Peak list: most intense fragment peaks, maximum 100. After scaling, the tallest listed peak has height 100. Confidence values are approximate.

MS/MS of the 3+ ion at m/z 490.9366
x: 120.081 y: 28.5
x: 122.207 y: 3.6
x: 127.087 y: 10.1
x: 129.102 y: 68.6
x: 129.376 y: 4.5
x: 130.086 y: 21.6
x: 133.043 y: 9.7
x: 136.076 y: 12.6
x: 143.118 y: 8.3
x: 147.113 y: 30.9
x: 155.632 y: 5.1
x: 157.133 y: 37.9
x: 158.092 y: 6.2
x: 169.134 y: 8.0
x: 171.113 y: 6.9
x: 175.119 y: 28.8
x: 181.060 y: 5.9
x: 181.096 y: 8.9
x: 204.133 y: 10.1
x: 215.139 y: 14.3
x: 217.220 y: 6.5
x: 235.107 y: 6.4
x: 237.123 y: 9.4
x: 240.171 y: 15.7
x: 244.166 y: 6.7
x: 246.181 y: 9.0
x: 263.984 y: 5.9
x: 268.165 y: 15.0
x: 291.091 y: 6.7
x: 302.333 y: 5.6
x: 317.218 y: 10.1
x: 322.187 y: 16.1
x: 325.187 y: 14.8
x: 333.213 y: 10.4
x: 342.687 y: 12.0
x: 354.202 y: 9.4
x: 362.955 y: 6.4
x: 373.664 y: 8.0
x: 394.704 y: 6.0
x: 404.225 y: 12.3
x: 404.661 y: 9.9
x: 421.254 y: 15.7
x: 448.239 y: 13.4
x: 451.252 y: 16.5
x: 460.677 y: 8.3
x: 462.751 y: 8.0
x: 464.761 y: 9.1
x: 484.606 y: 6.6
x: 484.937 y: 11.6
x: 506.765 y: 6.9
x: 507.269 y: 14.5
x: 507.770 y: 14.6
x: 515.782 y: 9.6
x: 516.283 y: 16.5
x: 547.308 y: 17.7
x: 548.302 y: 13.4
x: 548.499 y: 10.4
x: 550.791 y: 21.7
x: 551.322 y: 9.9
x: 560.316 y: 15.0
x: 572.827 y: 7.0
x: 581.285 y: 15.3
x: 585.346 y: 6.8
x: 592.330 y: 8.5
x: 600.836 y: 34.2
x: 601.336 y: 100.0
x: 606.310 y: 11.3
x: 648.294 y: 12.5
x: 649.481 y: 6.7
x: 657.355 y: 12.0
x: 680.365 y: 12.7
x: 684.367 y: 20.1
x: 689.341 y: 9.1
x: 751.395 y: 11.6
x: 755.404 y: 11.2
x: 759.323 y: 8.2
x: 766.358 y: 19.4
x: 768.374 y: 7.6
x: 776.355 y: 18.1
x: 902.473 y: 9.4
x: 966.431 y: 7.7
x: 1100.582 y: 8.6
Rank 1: KLEPTFAHVDSVK (prob. 99%)
Modified residues: none
Precursor error: +0.1 ppm
Backbone bonds with an ion: 9 of 12
Precursor neutral mass: 1469.788 Da
Stretches of unproven order: K1-E3, P4-T5
Interpreted peaks:
147.11 → y1
246.18 → y2
333.21 → y3
448.24 → y4
547.31 → y5
684.37 → y6
342.69 → y6^2+
755.40 → y7
902.47 → y8
1100.58 → y10
550.79 → y10^2+
462.75 → b8^2+
129.10 → y1-18
130.09 → y1-17
606.31 → y11-18^2+
354.20 → b3-17
451.25 → b4-17
551.32 → b5-18
484.94 → prec-18^3+
120.08 → immonium F

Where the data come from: Protein cleavage by trypsin. Instrument for these spectra: Orbitrap Fusion.